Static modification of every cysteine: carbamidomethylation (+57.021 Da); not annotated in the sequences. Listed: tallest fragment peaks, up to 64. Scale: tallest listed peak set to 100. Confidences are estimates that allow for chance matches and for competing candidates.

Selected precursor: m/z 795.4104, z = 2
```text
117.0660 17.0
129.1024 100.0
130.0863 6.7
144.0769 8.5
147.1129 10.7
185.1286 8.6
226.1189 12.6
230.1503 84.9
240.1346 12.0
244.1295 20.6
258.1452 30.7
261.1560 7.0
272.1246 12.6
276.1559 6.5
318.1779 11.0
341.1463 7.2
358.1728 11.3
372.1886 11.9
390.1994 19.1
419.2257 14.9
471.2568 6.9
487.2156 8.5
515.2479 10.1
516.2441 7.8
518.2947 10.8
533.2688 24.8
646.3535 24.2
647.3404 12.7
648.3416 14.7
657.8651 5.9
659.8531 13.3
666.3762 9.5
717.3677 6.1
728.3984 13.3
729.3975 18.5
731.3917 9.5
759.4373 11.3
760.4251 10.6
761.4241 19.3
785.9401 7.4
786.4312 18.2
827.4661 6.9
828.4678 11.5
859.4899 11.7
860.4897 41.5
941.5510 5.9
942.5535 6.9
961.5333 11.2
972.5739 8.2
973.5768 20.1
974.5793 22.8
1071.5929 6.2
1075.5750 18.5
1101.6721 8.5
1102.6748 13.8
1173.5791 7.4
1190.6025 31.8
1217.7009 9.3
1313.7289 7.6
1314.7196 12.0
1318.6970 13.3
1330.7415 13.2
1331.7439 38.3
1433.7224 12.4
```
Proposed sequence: [Acetyl]-NNKETTTLQKNQ[Deamidated]K
Conf.: 95%
Formula: C65H112N20O26; Calculated mass: 1588.8057 Da; Matched intensity: 28%; Bond coverage: 8 of 12; Observed mass: 1588.806 Da
Labelled peaks:
m/z 129.10: y1-H2O
m/z 130.09: y1-NH3
m/z 147.11: y1
m/z 258.15: y2-H2O
m/z 276.16: y2
m/z 372.19: y3-H2O
m/z 390.20: y3
m/z 518.29: y4
m/z 646.35: y5
m/z 759.44: y6
m/z 860.49: y7
m/z 961.53: y8

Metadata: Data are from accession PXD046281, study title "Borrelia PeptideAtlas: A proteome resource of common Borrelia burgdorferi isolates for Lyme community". Sampled organism(s): Borreliella burgdorferi. Conditions of this sample: run type: fraction series; strain: B31-5A4; extract: total proteome, high pH reversed-phase fractionation; fraction: fraction 10.